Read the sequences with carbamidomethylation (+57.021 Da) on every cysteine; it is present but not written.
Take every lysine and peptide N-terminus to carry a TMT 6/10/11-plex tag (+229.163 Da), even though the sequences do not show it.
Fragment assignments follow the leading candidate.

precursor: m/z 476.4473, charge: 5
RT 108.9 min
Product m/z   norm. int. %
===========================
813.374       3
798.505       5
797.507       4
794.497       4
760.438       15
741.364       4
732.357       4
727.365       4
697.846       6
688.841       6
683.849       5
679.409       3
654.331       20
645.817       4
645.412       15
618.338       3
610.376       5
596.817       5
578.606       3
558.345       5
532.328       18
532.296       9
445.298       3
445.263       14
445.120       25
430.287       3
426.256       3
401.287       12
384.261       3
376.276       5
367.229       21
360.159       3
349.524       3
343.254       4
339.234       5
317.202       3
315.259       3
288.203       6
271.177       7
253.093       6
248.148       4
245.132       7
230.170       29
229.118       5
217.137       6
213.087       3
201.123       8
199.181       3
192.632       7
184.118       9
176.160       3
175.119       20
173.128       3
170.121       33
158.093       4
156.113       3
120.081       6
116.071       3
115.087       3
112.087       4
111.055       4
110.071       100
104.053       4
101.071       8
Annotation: {"imm H": 110.07, "cleaved tag": 230.17, "b1": 367.23, "b9(2+)": 654.33, "y1": 175.12, "y4": 532.33, "y5": 645.41, "y6": 760.44, "y3": 401.29, "b1(2+)": 184.12, "b7(2+)": 532.30, "imm Q": 101.07, "internal-SL": 201.12, "internal-LM": 245.13, "y3-NH3(2+)": 192.63, "y2-NH3": 271.18, "b10-H2O(2+)": 688.84, "internal-LM-CO": 217.14, "b10(2+)": 697.85, "y2": 288.20, "internal-HD": 253.09, "a1": 339.23, "b8(2+)": 596.82, "internal-DL": 229.12, "b2(2+)": 248.15, "b9-NH3(2+)": 645.82, "y1-NH3": 158.09, "imm M": 104.05, "b11-H2O(2+)": 732.36, "b11(2+)": 741.36, "imm R-NH3": 112.09, "internal-DLM": 360.16, "b13(3+)": 578.61, "y3-NH3": 384.26, "internal-PD": 213.09, "internal-SL-CO": 173.13, "b5(2+)": 426.26}
Sequences that fit:
* HQSLRPDEDSSHDLMLLR (firm, 99%)
Theoretical neutral mass: 2377.2011 Da | Protein's organism: Homo sapiens | Measured neutral mass: 2377.200 Da | Stretches of unproven order: S3-R5, P6-D7

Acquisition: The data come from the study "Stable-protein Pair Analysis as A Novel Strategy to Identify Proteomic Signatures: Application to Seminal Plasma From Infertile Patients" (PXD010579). The sample was prepared from Homo sapiens. Recorded for this sample: material: seminal plasma. The proteins were cleaved with trypsin. Spectra from LTQ Orbitrap Velos, fragmentation method HCD.